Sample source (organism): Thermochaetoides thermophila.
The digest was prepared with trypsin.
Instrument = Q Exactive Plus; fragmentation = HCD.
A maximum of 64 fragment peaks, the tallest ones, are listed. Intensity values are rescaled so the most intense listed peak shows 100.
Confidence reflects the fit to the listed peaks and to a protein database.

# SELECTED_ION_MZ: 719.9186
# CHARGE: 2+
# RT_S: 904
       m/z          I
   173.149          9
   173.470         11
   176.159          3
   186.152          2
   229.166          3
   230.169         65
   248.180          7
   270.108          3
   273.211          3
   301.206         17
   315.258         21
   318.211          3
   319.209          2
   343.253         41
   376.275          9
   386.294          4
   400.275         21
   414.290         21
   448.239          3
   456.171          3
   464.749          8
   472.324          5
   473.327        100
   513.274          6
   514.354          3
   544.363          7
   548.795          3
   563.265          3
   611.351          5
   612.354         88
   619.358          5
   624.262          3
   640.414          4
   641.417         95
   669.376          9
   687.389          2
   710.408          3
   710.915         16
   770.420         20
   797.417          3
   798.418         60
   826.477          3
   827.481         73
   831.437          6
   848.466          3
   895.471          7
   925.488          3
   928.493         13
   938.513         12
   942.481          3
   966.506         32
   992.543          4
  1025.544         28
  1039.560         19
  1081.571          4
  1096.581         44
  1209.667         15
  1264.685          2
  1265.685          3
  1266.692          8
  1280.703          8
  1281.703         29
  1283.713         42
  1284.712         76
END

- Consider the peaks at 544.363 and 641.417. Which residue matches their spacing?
  The spacing of 97.054 matches proline (P), whose residue mass is 97.053.

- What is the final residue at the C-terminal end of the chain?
  K, that is, lysine.

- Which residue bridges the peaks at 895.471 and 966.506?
  That is a gap of 71.035, so it matches alanine (A) (residue mass 71.037).

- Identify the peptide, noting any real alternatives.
  [TMT6plex]-LGPDGEPAPK[TMT6plex], probability 99%

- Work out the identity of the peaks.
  {"230.169": "whole tag", "270.108": "internal GPD", "315.258": "a1", "343.253": "b1", "376.275": "y1", "400.275": "b2", "473.327": "y2", "544.363": "y3", "548.795": "y9^2", "612.354": "b4", "641.417": "y4", "669.376": "b5", "710.915": "precursor-H2O^2", "770.420": "a6", "798.418": "b6", "827.481": "y6", "895.471": "b7", "925.488": "y7-NH3", "938.513": "a8", "966.506": "b8", "1039.560": "y8", "1096.581": "y9"}

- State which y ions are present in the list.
  y1, y2, y3, y4, y6, y8 and y9.

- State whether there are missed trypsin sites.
  No.

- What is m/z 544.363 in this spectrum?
  The annotation at m/z 544.363 is y3, which stands for the last 3 residues (APK), charge 1+.

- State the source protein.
  K Homology domain-containing protein (CTHT_0025510, G0S5Z9, Chaetomium thermophilum), residues 32 to 41.